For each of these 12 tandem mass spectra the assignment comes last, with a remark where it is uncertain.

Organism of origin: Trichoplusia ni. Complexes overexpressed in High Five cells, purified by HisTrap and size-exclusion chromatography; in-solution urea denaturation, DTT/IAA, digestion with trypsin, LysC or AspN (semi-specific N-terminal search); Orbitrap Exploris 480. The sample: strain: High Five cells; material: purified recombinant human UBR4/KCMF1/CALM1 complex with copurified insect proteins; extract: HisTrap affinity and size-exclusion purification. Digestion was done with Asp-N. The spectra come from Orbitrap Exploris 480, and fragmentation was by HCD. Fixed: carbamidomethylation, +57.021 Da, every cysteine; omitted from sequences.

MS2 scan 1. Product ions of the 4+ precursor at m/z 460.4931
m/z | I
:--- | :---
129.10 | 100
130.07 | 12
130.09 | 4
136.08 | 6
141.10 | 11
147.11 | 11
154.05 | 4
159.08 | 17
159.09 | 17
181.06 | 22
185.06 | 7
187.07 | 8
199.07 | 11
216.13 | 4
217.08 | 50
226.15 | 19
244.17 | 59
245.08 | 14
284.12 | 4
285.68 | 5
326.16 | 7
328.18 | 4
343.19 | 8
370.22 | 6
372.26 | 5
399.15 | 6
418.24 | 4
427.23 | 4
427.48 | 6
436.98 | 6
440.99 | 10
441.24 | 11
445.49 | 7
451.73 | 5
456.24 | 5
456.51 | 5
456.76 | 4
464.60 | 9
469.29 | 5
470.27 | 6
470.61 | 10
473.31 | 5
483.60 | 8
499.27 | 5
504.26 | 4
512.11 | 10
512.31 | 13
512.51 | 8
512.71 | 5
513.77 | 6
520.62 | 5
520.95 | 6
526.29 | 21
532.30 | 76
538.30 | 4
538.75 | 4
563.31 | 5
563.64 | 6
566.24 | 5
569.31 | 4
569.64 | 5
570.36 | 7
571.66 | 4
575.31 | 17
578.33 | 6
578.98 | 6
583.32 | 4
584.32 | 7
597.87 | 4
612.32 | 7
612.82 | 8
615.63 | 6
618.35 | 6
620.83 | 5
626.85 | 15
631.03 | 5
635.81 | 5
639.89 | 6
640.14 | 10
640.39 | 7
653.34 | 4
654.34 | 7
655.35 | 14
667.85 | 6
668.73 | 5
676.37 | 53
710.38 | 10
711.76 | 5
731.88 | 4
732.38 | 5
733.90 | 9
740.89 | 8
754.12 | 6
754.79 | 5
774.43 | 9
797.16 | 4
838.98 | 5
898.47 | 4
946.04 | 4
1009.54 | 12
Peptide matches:
#1 DEWRPAERQTPTKPK - very strong, 99%
Formula: C80H127N25O25; Theoretical neutral mass: 1837.9435 Da; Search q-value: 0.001; Protein's organism: Trichoplusia ni
Fragment annotation: y1 147.11, y2 244.17, y3 372.26, y4 473.31, y5 570.36, y5++ 285.68, y10++ 578.33, y11++ 626.85, y11+++ 418.24, y12+++ 470.27, y13+++ 532.30, y14+++ 575.31, b2 245.08, y1-H2O 129.10, y1-NH3 130.09, y2-H2O 226.15, y8-H2O++ 469.29, y11-NH3++ 618.35, a2 217.08, W immonium 159.09

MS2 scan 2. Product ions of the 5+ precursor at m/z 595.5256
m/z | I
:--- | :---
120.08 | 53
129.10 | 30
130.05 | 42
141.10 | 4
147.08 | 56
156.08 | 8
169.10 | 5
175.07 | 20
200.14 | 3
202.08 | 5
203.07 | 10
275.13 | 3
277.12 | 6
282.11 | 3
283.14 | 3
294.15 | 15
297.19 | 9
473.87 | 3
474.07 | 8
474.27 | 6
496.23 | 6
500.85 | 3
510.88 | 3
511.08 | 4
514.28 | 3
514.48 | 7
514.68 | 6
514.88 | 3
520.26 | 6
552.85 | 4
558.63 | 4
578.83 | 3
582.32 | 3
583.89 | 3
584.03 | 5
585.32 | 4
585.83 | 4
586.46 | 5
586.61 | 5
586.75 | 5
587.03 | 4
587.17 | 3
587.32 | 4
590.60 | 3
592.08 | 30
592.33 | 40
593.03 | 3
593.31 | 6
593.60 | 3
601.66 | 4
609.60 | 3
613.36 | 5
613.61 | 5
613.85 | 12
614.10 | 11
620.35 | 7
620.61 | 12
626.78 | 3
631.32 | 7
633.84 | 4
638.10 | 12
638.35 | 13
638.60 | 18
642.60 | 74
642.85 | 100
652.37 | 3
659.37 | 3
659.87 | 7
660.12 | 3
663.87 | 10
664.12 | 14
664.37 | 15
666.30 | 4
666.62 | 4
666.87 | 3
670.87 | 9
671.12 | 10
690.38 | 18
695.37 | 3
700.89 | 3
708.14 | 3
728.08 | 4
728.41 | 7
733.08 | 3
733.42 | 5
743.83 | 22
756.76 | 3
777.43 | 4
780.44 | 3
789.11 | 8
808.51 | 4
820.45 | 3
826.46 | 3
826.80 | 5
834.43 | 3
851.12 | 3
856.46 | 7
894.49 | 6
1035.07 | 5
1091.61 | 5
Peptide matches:
#1 DSPAKPAVKANVKPTKSREPVHNDLFQ - weak, 60%
Fragment annotation: y1 147.08, y2 294.15, y14++ 834.43, b2 203.07, b24+++ 856.46, y1-NH3 130.05, y2-NH3 277.12, b3-H2O 282.11, b10-H2O++ 474.27, a2 175.07, internal PAK 297.19, F immonium 120.08

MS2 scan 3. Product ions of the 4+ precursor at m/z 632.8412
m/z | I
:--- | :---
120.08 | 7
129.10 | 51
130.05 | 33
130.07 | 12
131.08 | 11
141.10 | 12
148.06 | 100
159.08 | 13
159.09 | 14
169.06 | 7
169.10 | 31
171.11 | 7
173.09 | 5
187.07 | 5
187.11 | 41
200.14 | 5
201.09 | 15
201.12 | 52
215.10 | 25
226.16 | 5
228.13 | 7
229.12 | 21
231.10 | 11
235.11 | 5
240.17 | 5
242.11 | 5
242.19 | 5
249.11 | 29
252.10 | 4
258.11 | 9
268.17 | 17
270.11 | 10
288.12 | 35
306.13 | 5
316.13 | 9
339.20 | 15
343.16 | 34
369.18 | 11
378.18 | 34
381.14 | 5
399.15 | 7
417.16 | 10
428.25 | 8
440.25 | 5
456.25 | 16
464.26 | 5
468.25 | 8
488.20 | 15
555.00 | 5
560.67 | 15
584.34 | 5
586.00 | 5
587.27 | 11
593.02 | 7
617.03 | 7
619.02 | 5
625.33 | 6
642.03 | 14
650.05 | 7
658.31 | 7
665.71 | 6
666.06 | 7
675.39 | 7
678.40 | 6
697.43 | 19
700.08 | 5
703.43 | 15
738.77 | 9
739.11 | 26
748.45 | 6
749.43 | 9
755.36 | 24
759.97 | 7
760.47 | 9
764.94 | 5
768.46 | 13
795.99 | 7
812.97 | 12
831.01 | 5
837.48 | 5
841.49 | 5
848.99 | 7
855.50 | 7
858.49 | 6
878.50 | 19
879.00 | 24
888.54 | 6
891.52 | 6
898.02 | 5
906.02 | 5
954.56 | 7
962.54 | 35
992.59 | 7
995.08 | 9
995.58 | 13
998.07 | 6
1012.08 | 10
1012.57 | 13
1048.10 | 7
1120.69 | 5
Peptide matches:
#1 DLNLKIASVKKVWEMPAVAEGTE - very strong, 99%
Formula: C113H186N28O35S; Theoretical neutral mass: 2527.3356 Da; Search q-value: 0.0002; Protein's organism: Trichoplusia ni
Fragment annotation: y1 148.06, y2 249.11, y3 306.13, b2 229.12, b3 343.16, b4 456.25, b5 584.34, b6 697.43, b7 768.46, b8 855.50, b8++ 428.25, b9 954.56, b13++ 748.45, b14++ 812.97, b15++ 878.50, b15+++ 586.00, b17++ 962.54, b17+++ 642.03, b18++ 1012.08, y1-H2O 130.05, y2-H2O 231.10, y3-H2O 288.12, y4-H2O 417.16, y5-H2O 488.20, y6-H2O 587.27, y7-H2O 658.31, y8-H2O 755.36, b8-H2O 837.48, a2 201.12, internal AS-CO 131.08, internal PA-CO 141.10, internal AS 159.08, internal EG-H2O 169.06, internal PA 169.10, internal AV 171.11, internal AE-CO 173.09, internal EG 187.07, internal SV 187.11, internal LN-CO 200.14, internal AE 201.09, internal LN 228.13, internal LK 242.19, internal AEG 258.11, internal PAV 268.17, internal WE 316.13, internal PAVA 339.20, internal PAVAE 468.25, W immonium 159.09, b15++ iso1 879.00

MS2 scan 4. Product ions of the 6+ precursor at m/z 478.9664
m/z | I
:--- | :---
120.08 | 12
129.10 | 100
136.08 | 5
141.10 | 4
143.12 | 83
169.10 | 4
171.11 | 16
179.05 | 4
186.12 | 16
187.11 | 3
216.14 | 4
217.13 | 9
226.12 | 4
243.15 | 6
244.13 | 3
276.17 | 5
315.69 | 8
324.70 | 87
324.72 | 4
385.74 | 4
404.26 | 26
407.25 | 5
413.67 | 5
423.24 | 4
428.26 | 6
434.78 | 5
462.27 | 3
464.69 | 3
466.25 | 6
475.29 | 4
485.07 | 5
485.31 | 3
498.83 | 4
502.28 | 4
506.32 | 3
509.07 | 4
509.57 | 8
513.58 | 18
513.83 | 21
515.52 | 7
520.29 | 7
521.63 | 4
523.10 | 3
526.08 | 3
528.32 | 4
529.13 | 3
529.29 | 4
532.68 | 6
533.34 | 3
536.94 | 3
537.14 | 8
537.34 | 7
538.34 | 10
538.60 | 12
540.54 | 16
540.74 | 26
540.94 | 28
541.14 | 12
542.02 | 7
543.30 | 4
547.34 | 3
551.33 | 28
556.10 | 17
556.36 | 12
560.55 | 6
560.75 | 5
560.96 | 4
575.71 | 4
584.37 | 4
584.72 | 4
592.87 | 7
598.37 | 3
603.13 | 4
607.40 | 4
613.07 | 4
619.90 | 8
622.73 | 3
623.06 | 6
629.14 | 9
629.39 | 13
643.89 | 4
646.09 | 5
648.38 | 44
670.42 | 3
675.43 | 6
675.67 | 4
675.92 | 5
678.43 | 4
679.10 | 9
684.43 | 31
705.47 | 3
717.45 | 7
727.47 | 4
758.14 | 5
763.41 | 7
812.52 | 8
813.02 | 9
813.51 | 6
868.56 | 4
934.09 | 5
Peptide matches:
#1 AVGKNKGLSKGGKKGVKKKIVDPFTRK - strong, 90%
Formula: C129H230N40O33; Theoretical neutral mass: 2867.7549 Da; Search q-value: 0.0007; Protein's organism: Trichoplusia ni
Fragment annotation: y3 404.26, y4 551.33, y4++ 276.17, y5 648.38, y5++ 324.70, y6 763.41, y17+++ 629.39, b2 171.11, b6 598.37, y1-H2O 129.10, y5-H2O++ 315.69, y14-H2O++ 813.51, a2 143.12, internal KGG 243.15, internal GKNK 428.26, internal PFTR 502.28, F immonium 120.08

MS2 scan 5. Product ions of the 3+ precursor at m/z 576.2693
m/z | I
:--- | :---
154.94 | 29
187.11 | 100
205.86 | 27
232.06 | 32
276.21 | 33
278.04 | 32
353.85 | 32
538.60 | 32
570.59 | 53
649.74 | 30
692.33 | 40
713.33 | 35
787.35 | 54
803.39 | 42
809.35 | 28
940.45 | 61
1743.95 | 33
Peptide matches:
#1 DYRHTNHETRTEPA - weak, 60%
Fragment annotation: y2 187.11, y7 803.39, y8 940.45, b6 787.35, parent-NH3+++ 570.59

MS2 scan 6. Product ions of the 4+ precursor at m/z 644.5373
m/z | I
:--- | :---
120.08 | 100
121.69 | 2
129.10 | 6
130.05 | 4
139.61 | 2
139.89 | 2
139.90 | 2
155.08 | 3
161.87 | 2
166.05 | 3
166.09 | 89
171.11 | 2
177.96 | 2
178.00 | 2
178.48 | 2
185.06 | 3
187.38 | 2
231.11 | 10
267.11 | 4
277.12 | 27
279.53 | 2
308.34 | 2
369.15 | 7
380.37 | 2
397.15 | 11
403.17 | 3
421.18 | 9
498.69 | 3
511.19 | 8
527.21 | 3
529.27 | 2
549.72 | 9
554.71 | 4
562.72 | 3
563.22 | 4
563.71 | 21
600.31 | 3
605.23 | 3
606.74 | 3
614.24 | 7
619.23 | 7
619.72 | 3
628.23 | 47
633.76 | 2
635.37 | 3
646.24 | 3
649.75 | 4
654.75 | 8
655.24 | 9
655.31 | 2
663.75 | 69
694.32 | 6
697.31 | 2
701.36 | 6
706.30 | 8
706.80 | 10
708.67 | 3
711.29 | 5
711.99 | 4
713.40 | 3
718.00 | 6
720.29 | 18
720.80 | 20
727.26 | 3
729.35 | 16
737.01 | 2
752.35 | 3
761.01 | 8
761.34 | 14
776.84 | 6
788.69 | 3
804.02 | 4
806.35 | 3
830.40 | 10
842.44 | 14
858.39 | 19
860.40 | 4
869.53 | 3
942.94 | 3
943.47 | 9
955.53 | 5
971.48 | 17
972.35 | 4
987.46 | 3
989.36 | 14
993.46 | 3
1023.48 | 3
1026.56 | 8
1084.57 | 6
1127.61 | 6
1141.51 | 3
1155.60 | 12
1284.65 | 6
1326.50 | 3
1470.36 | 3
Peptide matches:
#1 DSGHNSEFDHEAILGSVREAEEF - very strong, 99%
Formula: C109H159N31O42; Theoretical neutral mass: 2574.1259 Da; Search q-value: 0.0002; Protein's organism: Trichoplusia ni
Fragment annotation: y1 166.09, y9 1023.48, b4 397.15, b5 511.19, b7 727.26, b9 989.36, b10++ 563.71, b11++ 628.23, b12 1326.50, b12++ 663.75, b13++ 720.29, b14++ 776.84, b19+++ 694.32, b20+++ 718.00, b21+++ 761.01, b22+++ 804.02, y2-H2O 277.12, b2-H2O 185.06, b10-H2O++ 554.71, b11-H2O++ 619.23, b11-NH3++ 619.72, b12-H2O++ 654.75, b12-NH3++ 655.24, b13-H2O++ 711.29, a4 369.15, internal LG 171.11, internal HE 267.11, F immonium 120.08, b13++ iso1 720.80, b21+++ iso1 761.34

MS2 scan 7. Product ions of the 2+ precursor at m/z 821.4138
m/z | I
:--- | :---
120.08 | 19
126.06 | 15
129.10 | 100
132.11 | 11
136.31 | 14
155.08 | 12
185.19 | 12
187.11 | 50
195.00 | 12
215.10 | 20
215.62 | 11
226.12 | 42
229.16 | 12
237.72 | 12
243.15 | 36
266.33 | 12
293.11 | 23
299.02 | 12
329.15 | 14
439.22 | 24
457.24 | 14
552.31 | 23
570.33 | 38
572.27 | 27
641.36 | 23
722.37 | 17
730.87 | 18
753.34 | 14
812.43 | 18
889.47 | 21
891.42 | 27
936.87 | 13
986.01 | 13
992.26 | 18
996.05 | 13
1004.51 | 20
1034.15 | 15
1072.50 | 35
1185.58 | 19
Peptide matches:
#1 DVNKLATFAQDKEY - very strong, 99%
Formula: C73H112N18O25; Theoretical neutral mass: 1640.8046 Da; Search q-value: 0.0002; Protein's organism: Trichoplusia ni
Fragment annotation: y3 439.22, y6 753.34, y9 1072.50, y10 1185.58, b2 215.10, b3 329.15, b4 457.24, b5 570.33, b6 641.36, b8 889.47, b13++ 730.87, y2-H2O 293.11, b5-H2O 552.31, a2 187.11, internal NK 243.15, F immonium 120.08

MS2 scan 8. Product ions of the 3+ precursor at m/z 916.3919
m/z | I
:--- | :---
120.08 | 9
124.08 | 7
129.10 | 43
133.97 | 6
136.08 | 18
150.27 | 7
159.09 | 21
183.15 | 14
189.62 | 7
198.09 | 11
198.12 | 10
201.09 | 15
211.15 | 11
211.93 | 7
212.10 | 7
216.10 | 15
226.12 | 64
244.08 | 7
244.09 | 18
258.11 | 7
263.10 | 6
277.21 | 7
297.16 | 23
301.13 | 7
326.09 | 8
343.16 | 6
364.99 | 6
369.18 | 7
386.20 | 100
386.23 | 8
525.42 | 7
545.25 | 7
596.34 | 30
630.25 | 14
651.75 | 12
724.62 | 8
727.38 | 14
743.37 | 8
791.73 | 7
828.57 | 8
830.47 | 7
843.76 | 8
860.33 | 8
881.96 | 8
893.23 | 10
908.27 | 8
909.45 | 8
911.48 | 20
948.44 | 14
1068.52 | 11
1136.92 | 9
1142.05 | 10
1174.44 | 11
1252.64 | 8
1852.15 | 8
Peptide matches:
#1 AEENWNDENAEAGSMAVDSMPLPQAA - weak, 60%
Fragment annotation: y4 386.20, y6 596.34, y7 727.38, b2 201.09, b5 630.25, y4-NH3 369.18, internal AGS-H2O 198.09, internal AGS 216.10, internal EAG 258.11, internal PQA 297.16, W immonium 159.09

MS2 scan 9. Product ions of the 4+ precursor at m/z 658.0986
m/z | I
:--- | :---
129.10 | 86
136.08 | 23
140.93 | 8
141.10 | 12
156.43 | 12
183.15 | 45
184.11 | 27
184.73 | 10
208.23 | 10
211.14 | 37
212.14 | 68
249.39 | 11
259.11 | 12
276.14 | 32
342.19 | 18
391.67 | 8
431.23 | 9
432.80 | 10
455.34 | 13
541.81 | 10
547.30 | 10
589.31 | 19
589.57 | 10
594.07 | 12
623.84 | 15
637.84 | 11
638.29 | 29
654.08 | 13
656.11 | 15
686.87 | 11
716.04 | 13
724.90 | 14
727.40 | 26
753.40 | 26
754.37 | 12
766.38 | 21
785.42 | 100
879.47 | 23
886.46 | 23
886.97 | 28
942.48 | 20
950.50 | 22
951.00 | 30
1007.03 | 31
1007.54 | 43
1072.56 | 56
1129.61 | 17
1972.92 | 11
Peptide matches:
#1 M(+15.99)KPLMLQGHERAITQIKYNREG - strong, 90%
Formula: C113H189N35O33S2; Theoretical neutral mass: 2628.3628 Da; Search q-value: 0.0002; Protein's organism: Trichoplusia ni
Fragment annotation: y5 638.29, y6 766.38, y7 879.47, y8 1007.54, y12++ 724.90, y15++ 886.46, y16++ 950.50, y17++ 1007.03, y18++ 1072.56, y20+++ 785.42, y20++++ 589.31, b2 276.14, y11-H2O++ 637.84, b2-CH4SO 212.14, b2-NH3 259.11, internal PL-CO 183.15, internal PL 211.14, internal PLM 342.19, Y immonium 136.08, y20++++ iso1 589.57, y15++ iso1 886.97, y16++ iso1 951.00

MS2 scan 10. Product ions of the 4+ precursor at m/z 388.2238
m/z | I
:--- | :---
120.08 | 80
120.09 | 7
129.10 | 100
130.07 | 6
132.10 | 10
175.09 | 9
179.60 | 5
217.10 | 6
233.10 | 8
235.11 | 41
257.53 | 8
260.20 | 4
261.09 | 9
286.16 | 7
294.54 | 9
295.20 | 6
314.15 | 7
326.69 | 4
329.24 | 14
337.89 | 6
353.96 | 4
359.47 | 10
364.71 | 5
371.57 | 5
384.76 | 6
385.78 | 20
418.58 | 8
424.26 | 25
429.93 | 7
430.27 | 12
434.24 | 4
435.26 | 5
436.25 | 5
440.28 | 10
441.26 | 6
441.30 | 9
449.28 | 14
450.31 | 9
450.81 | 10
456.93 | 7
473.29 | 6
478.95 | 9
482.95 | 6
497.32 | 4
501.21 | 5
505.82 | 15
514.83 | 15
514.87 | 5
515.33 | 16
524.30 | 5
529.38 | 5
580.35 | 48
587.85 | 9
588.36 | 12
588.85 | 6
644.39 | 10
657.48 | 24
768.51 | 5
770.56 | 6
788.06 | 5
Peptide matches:
#1 DFKMEEIKRLKL - very strong, 99%
Formula: C70H120N18O19S; Theoretical neutral mass: 1548.8698 Da; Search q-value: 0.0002; Protein's organism: Trichoplusia ni
Fragment annotation: y1 132.10, y2 260.20, y4 529.38, y5 657.48, y5++ 329.24, y6 770.56, y6++ 385.78, y6+++ 257.53, y7++ 450.31, y8++ 514.83, y9++ 580.35, y10++ 644.39, y10+++ 429.93, y11+++ 478.95, y11++++ 359.47, y7-H2O++ 441.30, y8-H2O++ 505.82, a2 235.11, internal ME-CO 233.10, internal ME 261.09, F immonium 120.08, y8++ iso1 515.33

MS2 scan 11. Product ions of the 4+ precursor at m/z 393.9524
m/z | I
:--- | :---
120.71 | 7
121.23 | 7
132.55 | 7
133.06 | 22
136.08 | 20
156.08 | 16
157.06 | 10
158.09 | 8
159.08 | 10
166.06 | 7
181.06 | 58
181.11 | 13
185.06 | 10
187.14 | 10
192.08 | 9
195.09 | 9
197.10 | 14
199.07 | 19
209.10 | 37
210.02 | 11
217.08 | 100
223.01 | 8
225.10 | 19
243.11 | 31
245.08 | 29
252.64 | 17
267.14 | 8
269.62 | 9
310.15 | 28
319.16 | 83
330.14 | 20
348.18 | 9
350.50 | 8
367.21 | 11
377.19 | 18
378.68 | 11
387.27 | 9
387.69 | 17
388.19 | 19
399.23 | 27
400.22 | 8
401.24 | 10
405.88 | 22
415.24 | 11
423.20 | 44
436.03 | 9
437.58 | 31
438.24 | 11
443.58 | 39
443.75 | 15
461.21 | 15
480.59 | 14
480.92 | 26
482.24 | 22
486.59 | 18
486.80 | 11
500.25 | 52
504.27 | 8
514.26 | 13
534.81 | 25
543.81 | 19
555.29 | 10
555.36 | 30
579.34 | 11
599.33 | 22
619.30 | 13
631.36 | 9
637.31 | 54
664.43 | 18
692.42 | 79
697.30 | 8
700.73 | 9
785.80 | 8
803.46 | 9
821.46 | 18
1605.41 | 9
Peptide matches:
#1 DELRTLAHHGLSHS - very strong, 99%
Formula: C66H105N23O22; Theoretical neutral mass: 1571.7805 Da; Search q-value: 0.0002
Fragment annotation: y2 243.11, y3 330.14, y5 500.25, y6 637.31, y6++ 319.16, y7++ 387.69, y8++ 423.20, y11+++ 405.88, y12+++ 443.58, y13+++ 486.59, b2 245.08, b4 514.26, b7++ 400.22, y2-H2O 225.10, y5-H2O 482.24, y6-H2O 619.30, y6-H2O++ 310.15, y7-H2O++ 378.68, a2 217.08, internal AH-CO 181.11, internal HG 195.09, internal AH 209.10, internal ELR 399.23

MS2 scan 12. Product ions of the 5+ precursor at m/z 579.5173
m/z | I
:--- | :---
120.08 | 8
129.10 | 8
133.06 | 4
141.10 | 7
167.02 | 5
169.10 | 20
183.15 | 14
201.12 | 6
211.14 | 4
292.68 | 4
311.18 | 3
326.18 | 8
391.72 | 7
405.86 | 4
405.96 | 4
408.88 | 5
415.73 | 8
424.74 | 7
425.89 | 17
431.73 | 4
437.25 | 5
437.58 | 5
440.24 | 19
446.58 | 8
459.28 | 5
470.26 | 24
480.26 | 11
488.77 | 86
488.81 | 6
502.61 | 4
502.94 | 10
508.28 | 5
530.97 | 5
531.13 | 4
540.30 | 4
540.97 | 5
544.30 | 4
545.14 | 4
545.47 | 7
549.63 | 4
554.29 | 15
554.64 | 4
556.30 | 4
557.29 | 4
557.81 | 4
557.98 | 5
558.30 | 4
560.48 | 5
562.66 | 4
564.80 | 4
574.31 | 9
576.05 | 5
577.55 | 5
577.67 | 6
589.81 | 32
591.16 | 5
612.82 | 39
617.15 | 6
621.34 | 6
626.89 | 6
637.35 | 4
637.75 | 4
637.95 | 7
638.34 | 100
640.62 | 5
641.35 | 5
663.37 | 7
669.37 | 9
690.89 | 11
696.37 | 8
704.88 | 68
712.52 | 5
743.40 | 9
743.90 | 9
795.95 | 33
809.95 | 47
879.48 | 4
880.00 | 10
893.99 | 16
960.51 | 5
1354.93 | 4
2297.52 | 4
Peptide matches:
#1 DKEHRAPRPHLAPLPAMPPPPERRQ - very strong, 99%
Formula: C127H205N43O33S; Theoretical neutral mass: 2892.5406 Da; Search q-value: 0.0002; Protein's organism: Trichoplusia ni
Fragment annotation: y3 459.28, y6++ 391.72, y7 879.48, y7++ 440.24, y8++ 488.77, y8+++ 326.18, y9++ 554.29, y10++ 589.81, y11++ 638.34, y11+++ 425.89, y13++ 743.40, b9++ 544.30, b10++ 612.82, b10+++ 408.88, b11++ 669.37, b11+++ 446.58, b12++ 704.88, b12+++ 470.26, b13+++ 502.61, b14++ 809.95, b14+++ 540.30, b16++ 893.99, y7-NH3++ 431.73, y8-NH3++ 480.26, b12-NH3++ 696.37, internal AP-CO 141.10, internal AP 169.10, internal PL-CO 183.15, internal PL 211.14, y13++ iso1 743.90